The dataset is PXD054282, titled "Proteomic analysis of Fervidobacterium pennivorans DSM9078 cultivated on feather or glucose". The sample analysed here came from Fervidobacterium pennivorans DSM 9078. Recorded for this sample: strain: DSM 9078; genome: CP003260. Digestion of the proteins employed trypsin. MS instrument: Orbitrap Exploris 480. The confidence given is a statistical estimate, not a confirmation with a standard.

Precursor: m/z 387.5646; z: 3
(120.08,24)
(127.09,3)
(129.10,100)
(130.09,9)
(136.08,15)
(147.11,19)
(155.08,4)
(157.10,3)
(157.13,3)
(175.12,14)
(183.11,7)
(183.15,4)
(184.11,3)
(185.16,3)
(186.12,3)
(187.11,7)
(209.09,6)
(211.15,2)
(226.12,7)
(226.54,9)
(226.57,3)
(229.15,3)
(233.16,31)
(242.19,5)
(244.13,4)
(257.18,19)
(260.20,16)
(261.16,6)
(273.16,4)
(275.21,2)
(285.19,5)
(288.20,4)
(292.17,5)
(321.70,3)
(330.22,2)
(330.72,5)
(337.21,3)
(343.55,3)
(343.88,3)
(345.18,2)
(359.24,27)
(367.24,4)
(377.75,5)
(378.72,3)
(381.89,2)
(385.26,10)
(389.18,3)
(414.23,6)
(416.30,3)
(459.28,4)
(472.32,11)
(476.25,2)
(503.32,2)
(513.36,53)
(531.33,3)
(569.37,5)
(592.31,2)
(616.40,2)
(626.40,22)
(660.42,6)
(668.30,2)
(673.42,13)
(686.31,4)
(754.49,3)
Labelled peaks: 136.08 imm(Y) | 175.12 y1+ | 226.12 b2-H2O+ | 244.13 b2+ | 285.19 y5++ | 288.20 y2+ | 345.18 b6++ | 359.24 y3+ | 377.75 y7++ | 381.89 p-NH3+++ | 389.18 b3-H2O+ | 459.28 y8++ | 472.32 y4+ | 569.37 y5+ | 592.31 b5+ | 626.40 y6+ | 754.49 y7+
Proposed sequence: DKYKGPIAIR
Estimated probability: 0.99
PTMs: none
Chemical formula: C53H89N15O14
Backbone bonds with an ion: 8 of 9
Protein match: 1-deoxy-D-xylulose-5-phosphate synthase (dxs, H9U9M2)
Taxon: Fervidobacterium pennivorans